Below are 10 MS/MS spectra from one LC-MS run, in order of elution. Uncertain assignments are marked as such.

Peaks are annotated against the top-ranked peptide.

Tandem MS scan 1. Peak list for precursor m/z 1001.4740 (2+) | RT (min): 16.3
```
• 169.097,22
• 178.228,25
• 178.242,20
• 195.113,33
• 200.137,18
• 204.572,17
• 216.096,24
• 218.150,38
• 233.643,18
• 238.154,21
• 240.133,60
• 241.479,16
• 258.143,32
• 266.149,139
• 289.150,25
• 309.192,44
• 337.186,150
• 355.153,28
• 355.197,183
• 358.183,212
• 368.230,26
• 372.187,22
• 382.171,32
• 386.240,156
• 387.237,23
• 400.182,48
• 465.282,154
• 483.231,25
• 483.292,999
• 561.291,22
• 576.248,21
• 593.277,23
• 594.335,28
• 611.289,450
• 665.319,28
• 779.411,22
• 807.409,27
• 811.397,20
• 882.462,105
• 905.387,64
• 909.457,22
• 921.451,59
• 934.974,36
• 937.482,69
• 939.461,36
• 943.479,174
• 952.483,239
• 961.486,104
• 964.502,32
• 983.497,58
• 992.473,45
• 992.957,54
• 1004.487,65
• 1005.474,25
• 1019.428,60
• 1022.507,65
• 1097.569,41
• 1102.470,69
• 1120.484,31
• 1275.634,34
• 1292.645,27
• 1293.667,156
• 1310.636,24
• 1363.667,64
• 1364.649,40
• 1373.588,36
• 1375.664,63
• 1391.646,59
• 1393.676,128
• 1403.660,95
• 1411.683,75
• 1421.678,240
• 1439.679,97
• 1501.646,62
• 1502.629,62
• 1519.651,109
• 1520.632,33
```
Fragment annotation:
- 218.150: y2 +AK
- 386.240: y4 +PA
- 483.292: y5 +P
- 882.462: y9
- 1097.569: y11 +NT
- 1293.667: y13 +PV
- 358.183: b3 +NSR
- 905.387: b8
- 1019.428: b9 +N
- 1120.484: b10 +T
- 1519.651: b14
- 200.137: y2-H2O
- 368.230: y4-H2O
- 611.289: b6-H3PO4
- 807.409: b8-H3PO4
- 921.451: b9-H3PO4
- 1022.507: b10-H3PO4
- 1102.470: b10-H2O
- 1373.588: b13-H2O
- 1421.678: b14-H3PO4
- 1501.646: b14-H2O
- 1502.629: b14-NH3
- 952.483: precursor-H3PO4²⁺
- 992.473: precursor-H2O²⁺
- 992.957: precursor-NH3²⁺
- 169.097: PA internal
- 195.113: PP internal
- 216.096: NT internal
- 240.133: PAA internal
- 266.149: PPA internal
- 337.186: PPAA internal
- 400.182: NTPS internal
Best match: NSRPSS(ph)PVNTPSSQPPAAK
Posterior probability: 75%
Other possibilities: NSRPS(ph)SPVNTPSSQPPAAK (prob. 10%)
From protein: Protein enabled homolog (Enah, Q03173); Position in protein: 350-368; Organism: Mus musculus

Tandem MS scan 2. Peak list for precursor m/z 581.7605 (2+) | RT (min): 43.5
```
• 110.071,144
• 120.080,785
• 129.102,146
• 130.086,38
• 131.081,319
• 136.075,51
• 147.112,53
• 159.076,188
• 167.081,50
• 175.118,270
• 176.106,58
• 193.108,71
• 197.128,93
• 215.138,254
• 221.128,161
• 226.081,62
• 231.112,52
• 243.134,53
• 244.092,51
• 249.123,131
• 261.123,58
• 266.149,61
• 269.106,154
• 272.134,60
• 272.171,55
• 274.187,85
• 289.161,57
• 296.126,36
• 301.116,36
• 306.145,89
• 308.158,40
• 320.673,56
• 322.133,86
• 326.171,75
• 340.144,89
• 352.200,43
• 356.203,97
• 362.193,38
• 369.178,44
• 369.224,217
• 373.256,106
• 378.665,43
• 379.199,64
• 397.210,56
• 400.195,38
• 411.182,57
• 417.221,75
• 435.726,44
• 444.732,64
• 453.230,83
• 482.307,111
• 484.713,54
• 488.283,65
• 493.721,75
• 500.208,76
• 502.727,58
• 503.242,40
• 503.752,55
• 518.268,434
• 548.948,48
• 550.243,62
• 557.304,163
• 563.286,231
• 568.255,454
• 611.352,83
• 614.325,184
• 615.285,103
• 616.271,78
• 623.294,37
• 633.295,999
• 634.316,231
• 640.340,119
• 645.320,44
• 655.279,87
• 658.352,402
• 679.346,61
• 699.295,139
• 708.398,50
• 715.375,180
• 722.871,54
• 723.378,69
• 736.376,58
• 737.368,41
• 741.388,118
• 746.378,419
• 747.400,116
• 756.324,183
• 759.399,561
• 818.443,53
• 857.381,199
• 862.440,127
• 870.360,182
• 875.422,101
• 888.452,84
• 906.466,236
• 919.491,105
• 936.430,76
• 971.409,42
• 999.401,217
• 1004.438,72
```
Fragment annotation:
- 175.118: y1 +R
- 274.187: y2 +V
- 373.256: y3 +V
- 488.283: y4 +D
- 655.279: y5 +S(ph)
- 756.324: y6 +T
- 378.665: y6²⁺
- 857.381: y7 +T
- 1004.438: y8 +F
- 502.727: y8²⁺
- 159.076: b2 +SA
- 306.145: b3 +F
- 557.304: y5-H3PO4
- 658.352: y6-H3PO4
- 759.399: y7-H3PO4
- 906.466: y8-H3PO4
- 493.721: y8-H2O²⁺
- 131.081: a2
- 120.080: Imm-F
Best match: SAFTTS(ph)DVVR
Posterior probability: 99%
PTMs: phosphorylation on S6; From protein: Metabotropic glutamate receptor 1 (Grm1, P97772); Position in protein: 848-857; Organism: Mus musculus; Order taken from the database: S1-A2
Likely co-fragmented peptide: HMALDMGNEIDTQNR (3+, m/z 582.26): b2 269.106, y2 289.161, b3 340.144, y3 417.221, b4 453.230, y4 518.268, b5 568.255, y5 633.295, b6 699.295, y6 746.378, b8 870.360, y7 875.422, b9 999.401

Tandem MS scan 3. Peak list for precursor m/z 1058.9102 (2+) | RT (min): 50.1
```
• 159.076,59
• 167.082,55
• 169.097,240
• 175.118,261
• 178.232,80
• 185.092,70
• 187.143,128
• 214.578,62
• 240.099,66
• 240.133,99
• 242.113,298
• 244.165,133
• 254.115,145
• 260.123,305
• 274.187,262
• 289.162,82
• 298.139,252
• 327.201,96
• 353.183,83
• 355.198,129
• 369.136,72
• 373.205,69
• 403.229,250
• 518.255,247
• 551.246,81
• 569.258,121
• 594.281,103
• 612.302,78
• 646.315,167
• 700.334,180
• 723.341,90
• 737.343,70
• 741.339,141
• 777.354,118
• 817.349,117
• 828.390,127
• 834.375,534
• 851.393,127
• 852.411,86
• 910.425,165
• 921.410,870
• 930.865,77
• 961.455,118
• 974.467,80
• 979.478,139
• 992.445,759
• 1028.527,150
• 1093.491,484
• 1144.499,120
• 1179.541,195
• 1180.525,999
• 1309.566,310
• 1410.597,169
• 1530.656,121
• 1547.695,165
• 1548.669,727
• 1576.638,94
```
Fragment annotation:
- 175.118: y1 +R
- 274.187: y2 +V
- 403.229: y3 +E
- 518.255: y4 +D
- 646.315: y5 +Q
- 777.354: y6 +M
- 834.375: y7 +G
- 921.410: y8 +S
- 992.445: y9 +A
- 1093.491: y10 +T
- 1180.525: y11 +S
- 1309.566: y12 +E
- 159.076: b2 +SA
- 260.123: b3 +T
- 373.205: b4 +L
- 817.349: y7-NH3
- 242.113: b3-H2O
- 355.198: b4-H2O
Best match: SATLS(ph)S(ph)TESTASGMQDEVR
Posterior probability: 80%
Other possibilities: SATLS(ph)ST(ph)ESTASGMQDEVR (prob. 10%); SATLSS(ph)T(ph)ESTASGMQDEVR (prob. 5%)
From protein: A-kinase anchor protein 12 (Akap12, Q9WTQ5); Position in protein: 626-644; Organism: Mus musculus

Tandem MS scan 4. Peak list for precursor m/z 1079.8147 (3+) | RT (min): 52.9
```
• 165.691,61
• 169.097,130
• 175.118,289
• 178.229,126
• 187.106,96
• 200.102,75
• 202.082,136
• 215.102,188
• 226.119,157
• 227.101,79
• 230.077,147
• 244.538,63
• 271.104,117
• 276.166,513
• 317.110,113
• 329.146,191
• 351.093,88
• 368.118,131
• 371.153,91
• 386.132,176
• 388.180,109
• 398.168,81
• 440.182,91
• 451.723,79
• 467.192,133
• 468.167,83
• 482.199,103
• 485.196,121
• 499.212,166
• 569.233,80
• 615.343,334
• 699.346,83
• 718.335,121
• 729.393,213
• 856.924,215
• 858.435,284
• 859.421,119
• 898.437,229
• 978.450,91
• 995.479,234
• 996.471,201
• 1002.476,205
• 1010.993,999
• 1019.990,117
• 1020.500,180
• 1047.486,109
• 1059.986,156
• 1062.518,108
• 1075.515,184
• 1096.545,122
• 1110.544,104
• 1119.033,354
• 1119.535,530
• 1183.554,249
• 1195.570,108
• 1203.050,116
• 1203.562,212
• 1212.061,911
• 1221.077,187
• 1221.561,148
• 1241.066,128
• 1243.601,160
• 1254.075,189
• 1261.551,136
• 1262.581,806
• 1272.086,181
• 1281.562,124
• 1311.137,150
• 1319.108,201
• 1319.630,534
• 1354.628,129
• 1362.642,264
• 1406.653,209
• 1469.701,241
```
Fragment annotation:
- 175.118: y1 +R
- 276.166: y2 +T
- 615.343: y5 +PLE
- 729.393: y6 +N
- 858.435: y7 +E
- 995.479: y8 +H
- 1096.545: y9 +T
- 1243.601: y10 +F
- 1469.701: y12 +PE
- 1059.986: y17²⁺
- 215.102: b2 +VD
- 329.146: b3 +N
- 388.180: y3-NH3
- 978.450: y8-NH3
- 1354.628: y11-H2O
- 898.437: y15-H3PO4²⁺
- 1010.993: y17-H3PO4²⁺
- 1075.515: y18-H3PO4²⁺
- 1119.033: y19-H3PO4²⁺
- 1183.554: y20-H3PO4²⁺
- 1212.061: y21-H3PO4²⁺
- 1262.581: y22-H3PO4²⁺
- 1319.108: y23-H3PO4²⁺
- 1362.642: y24-H3PO4²⁺
- 398.168: b4-H2O
- 485.196: b5-H2O
- 187.106: a2
- 202.082: NS internal
- 226.119: PQ internal
- 227.101: EP internal
- 230.077: DN internal
- 317.110: DNS internal
- 482.199: THEN internal
- 1119.535: y19-H3PO4²⁺ 13C
Best match: VDNSSLTGESEPQTRS(ph)PEFTHENPLETR
Posterior probability: 75%
Other possibilities: VDNSSLTGESEPQT(ph)RSPEFTHENPLETR (prob. 25%)
From protein: Sodium/potassium-transporting ATPase subunit alpha-2 (Atp1a2, Q6PIE5); Position in protein: 211-238; Organism: Mus musculus

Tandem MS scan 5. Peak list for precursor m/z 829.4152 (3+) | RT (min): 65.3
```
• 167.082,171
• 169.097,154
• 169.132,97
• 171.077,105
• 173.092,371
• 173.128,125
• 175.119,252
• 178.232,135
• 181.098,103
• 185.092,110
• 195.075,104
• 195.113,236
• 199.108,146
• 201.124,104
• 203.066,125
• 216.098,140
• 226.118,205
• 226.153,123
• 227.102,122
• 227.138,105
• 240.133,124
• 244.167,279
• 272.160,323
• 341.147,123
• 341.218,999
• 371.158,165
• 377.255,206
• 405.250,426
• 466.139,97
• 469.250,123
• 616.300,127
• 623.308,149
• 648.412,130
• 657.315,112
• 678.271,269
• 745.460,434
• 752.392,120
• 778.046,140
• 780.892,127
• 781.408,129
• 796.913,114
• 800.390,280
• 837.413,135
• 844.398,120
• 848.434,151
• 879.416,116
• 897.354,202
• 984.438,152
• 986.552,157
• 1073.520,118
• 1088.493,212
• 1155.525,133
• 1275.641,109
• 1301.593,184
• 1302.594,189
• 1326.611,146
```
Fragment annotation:
- 244.167: y2 +PK
- 341.218: y3 +P
- 648.412: y6 +PPL
- 745.460: y7 +P
- 173.092: b2 +TA
- 272.160: b3 +V
- 226.153: y2-H2O
- 227.138: y2-NH3
- 226.118: PGA internal
- 405.250: PPPL internal
Best match: TAVAPPPLPGANNSGSET(ph)PPPLPPK
Posterior probability: 45%
Other possibilities: TAVAPPPLPGANNSGS(ph)ETPPPLPPK (prob. 30%); TAVAPPPLPGANNS(ph)GSETPPPLPPK (prob. 15%)
From protein: WAS/WASL-interacting protein family member 3 (Wipf3, P0C7L0); Position in protein: 321-345; Organism: Mus musculus

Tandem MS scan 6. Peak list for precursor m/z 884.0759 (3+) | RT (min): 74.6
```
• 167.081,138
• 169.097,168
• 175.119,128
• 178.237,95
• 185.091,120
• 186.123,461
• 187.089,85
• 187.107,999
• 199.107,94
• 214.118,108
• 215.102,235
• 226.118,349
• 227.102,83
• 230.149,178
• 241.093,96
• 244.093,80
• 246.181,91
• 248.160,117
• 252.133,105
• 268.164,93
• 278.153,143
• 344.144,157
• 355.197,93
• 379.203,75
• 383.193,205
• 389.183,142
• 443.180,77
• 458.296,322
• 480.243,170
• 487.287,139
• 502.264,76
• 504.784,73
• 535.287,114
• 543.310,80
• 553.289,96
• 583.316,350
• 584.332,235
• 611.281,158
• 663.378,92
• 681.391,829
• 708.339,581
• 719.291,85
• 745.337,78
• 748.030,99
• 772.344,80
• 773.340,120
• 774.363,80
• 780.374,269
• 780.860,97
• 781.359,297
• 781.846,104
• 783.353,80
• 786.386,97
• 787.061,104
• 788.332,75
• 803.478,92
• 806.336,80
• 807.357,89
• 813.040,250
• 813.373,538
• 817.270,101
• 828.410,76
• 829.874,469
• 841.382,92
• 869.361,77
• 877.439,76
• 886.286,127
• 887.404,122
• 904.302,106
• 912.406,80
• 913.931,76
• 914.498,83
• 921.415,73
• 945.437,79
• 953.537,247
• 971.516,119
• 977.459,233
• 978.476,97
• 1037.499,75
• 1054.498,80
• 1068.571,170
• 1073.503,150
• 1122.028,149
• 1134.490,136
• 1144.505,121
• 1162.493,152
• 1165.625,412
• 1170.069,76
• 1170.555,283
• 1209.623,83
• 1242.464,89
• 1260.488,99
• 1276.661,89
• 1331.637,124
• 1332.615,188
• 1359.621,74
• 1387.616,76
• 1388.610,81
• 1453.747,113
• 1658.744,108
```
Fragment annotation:
- 248.160: y2 +TK
- 458.296: y4 +PL
- 914.498: y8
- 971.516: y9 +G
- 1068.571: y10 +P
- 1165.625: y11 +P
- 583.316: y11²⁺
- 817.270: b6
- 904.302: b7 +S
- 230.149: y2-H2O
- 1276.661: y12-NH3
- 443.180: b4-H3PO4
- 719.291: b6-H3PO4
- 886.286: b7-H2O
- 1162.493: b11-H3PO4
- 1242.464: b11-H2O
- 1387.616: b13-H3PO4
- 1388.610: b13-H3PO4 13C
Best match: RGC(cam)S(ph)FESPSTAPQPPGPLMDPLTK
Posterior probability: 90%
PTMs: carbamidomethylation on C3 and phosphorylation on S4; From protein: GTPase activating RANGAP domain-like 3 (Garnl3, A2AUQ6); Position in protein: 23-46; Organism: Mus musculus; Order taken from the database: R1-E6, P8-Q13, P17-D20, P21-L22, T23-K24

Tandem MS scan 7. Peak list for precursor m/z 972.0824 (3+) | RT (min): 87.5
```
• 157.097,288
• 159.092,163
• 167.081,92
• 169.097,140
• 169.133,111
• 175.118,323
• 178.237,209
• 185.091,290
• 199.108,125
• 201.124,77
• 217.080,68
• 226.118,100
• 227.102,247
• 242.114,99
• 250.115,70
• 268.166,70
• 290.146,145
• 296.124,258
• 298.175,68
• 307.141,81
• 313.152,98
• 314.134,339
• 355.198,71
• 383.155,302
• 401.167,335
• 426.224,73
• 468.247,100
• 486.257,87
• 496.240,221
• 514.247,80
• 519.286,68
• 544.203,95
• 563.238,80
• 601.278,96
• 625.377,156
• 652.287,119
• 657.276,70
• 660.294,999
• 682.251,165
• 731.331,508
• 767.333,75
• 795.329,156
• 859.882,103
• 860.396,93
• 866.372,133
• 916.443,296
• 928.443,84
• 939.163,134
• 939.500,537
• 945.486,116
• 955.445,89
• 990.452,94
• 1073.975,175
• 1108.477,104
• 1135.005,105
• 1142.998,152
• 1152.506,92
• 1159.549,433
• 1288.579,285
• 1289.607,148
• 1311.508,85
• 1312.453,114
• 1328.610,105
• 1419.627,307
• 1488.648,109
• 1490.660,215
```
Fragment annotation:
- 175.118: y1 +R
- 290.146: y2 +D
- 563.238: y5 +GSE
- 660.294: y6 +P
- 731.331: y7 +A
- 916.443: y9 +GK
- 1159.549: y11 +WG
- 1288.579: y12 +E
- 1419.627: y13 +M
- 1490.660: y14 +A
- 859.882: y16²⁺ +DL
- 1073.975: y20²⁺
- 185.091: b2 +SP
- 314.134: b3 +E
- 401.167: b4 +S
- 514.247: b5 +L
- 601.278: b6 +S
- 955.445: y10-H2O
- 1108.477: y21-H3PO4²⁺
- 167.081: b2-H2O
- 296.124: b3-H2O
- 383.155: b4-H2O
- 496.240: b5-H2O
- 157.097: a2
- 486.257: a5
- 169.097: PA internal
- 199.108: PE-CO internal
- 201.124: SL internal
- 217.080: ES internal
- 226.118: APG internal
- 227.102: PE internal
- 242.114: PGS internal
- 313.152: APGS internal
- 544.203: PAMED internal
- 159.092: Imm-W
Best match: SPESLSS(ph)PAMEDLAMEWGGKAPGSEDR
Posterior probability: 98%
PTMs: phosphorylation on S7; From protein: Microtubule-associated protein 1A (Map1a, Q9QYR6); Position in protein: 1310-1336; Organism: Mus musculus; Order taken from the database: S1-P2, P8-E11, D12-L13, W17-G18, G19-K20, G23-E25

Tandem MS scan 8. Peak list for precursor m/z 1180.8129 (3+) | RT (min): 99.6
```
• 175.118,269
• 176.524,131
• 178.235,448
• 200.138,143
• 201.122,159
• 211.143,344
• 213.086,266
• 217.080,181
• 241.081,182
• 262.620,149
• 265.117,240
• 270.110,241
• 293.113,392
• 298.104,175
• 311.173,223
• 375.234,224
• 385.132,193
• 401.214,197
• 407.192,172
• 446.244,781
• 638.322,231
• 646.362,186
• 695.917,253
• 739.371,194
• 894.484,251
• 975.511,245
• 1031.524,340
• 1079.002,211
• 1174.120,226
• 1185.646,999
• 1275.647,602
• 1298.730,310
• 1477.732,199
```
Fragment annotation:
- 175.118: y1 +R
- 375.234: y3 +TV
- 1031.524: y8
- 1275.647: y10 +PF
- 638.322: y10²⁺
- 1079.002: y18²⁺
- 293.113: b2 +YE
- 265.117: a2
Best match: YEEGES(ph)EAES(ph)ITSFMDVSNPFHQLYDTVR
Posterior probability: 50%
Other possibilities: YEEGES(ph)EAESITS(ph)FMDVSNPFHQLYDTVR (prob. 5%); YEEGESEAES(ph)ITS(ph)FMDVSNPFHQLYDTVR (prob. 5%); YEEGES(ph)EAESITSFMDVS(ph)NPFHQLYDTVR (prob. 5%)

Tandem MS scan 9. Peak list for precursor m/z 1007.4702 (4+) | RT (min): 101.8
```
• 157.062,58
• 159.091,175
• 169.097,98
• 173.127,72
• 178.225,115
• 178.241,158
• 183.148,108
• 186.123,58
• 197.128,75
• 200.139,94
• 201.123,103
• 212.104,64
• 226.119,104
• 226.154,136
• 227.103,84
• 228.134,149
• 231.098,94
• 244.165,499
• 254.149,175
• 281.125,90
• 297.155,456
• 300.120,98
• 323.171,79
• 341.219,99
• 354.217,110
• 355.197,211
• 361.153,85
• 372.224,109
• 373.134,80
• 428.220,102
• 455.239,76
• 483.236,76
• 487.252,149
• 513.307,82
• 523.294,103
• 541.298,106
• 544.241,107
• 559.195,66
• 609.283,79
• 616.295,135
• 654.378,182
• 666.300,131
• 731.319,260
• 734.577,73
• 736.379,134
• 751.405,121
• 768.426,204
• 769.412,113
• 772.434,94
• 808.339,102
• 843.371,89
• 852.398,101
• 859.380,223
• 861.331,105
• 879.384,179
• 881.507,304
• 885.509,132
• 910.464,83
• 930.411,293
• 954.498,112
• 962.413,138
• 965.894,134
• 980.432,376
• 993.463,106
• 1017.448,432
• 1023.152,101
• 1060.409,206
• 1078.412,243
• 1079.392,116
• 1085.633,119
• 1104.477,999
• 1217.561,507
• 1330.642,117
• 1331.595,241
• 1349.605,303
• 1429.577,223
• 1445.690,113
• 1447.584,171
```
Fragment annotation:
- 244.165: y2 +PK
- 372.224: y3 +Q
- 487.252: y4 +D
- 616.295: y5 +E
- 731.319: y6 +D
- 859.380: y7 +Q
- 930.411: y8 +A
- 1017.448: y9 +S
- 1104.477: y10 +S
- 1217.561: y11 +L
- 609.283: y11²⁺
- 1330.642: y12 +L
- 231.098: b2 +TE
- 1078.412: b9
- 1447.584: b13
- 808.339: b15²⁺ +PA
- 226.154: y2-H2O
- 355.197: y3-NH3
- 300.120: b3-H3PO4
- 879.384: b8-H3PO4
- 980.432: b9-H3PO4
- 1060.409: b9-H2O
- 1349.605: b13-H3PO4
- 1429.577: b13-H2O
- 993.463: b19-H3PO4²⁺
- 169.097: AP internal
- 173.127: SL-CO internal
- 200.139: IN-CO internal
- 201.123: SL internal
- 212.104: PN internal
- 226.119: QP internal
- 228.134: IN internal
- 254.149: PGV internal
- 297.155: PAQ internal
- 341.219: LIN internal
- 373.134: QDE internal
- 483.236: PAQW internal
- 541.298: PGVSSL internal
- 159.091: Imm-W
Best match: TES(ph)IEEHATPNSAPAQWPGVSSLINLLSSAQDEDQPK
Posterior probability: 90%
Other possibilities: TESIEEHAT(ph)PNSAPAQWPGVSSLINLLSSAQDEDQPK (prob. 5%)
PTMs: phosphorylation on S3; From protein: DmX-like protein 2 (Dmxl2, Q8BPN8); Position in protein: 2298-2334; Organism: Mus musculus; Order taken from the database: T1-E2, S3-T9, P10-A13, P14-A15, Q16-N25, P36-K37

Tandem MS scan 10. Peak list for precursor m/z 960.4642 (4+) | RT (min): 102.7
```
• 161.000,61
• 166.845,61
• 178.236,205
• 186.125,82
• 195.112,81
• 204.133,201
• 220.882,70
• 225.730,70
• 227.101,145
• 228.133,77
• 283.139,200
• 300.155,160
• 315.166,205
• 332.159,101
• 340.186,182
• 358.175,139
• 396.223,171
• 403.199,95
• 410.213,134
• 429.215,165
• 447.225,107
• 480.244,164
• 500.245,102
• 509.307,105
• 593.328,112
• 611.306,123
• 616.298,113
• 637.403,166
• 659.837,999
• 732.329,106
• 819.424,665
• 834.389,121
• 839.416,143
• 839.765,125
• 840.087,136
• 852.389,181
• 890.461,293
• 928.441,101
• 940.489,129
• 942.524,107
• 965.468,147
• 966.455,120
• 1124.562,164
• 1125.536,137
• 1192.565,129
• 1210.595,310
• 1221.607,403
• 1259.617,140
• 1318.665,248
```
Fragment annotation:
- 204.133: y2 +GK
- 480.244: y4 +FE
- 593.328: y5 +L
- 819.424: y7 +PE
- 410.213: y7²⁺
- 890.461: y8 +A
- 1124.562: y10 +YA
- 1221.607: y11 +P
- 611.306: y11²⁺
- 1318.665: y12 +P
- 659.837: y12²⁺
- 300.155: b3 +IAD
- 447.225: b4 +F
- 852.389: b8
- 965.468: b9 +L
- 315.166: y3-H2O
- 429.215: b4-H2O
- 195.112: PP internal
- 227.101: PE internal
- 228.133: NL internal
- 283.139: PGQ internal
- 332.159: PYA internal
- 340.186: PEL internal
- 358.175: PPY internal
- 396.223: PGQL internal
- 403.199: PYAA internal
- 509.307: PGQLL internal
- 616.298: PELFE internal
- 637.403: PGQLLK internal
Best match: IADFGFSNLFT(ph)PGQLLKTWC(cam)GSPPYAAPELFEGK
Posterior probability: 60%
Other possibilities: IADFGFSNLFTPGQLLKTWC(cam)GS(ph)PPYAAPELFEGK (prob. 15%); IADFGFSNLFTPGQLLKT(ph)WC(cam)GSPPYAAPELFEGK (prob. 10%)
From protein: Serine/threonine-protein kinase SIK3 (Sik3, Q6P4S6); Position in protein: 204-237; Organism: Mus musculus

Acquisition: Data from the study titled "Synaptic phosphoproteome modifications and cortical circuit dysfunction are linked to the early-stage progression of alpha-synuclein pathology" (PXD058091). The sample analysed here came from Mus musculus. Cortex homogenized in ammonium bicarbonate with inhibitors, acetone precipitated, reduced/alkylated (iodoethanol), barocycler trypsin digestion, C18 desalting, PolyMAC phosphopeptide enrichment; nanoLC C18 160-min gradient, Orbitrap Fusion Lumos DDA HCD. The sample: strain: C57; material: sensorimotor cortex homogenate; treatment: alpha-synuclein preformed fibrils; time: 3 months post-injection; extract: phosphopeptide enrichment (PolyMAC). Proteins were proteolysed with trypsin. For these measurements the instrument was Orbitrap Fusion Lumos and fragmentation was done by HCD.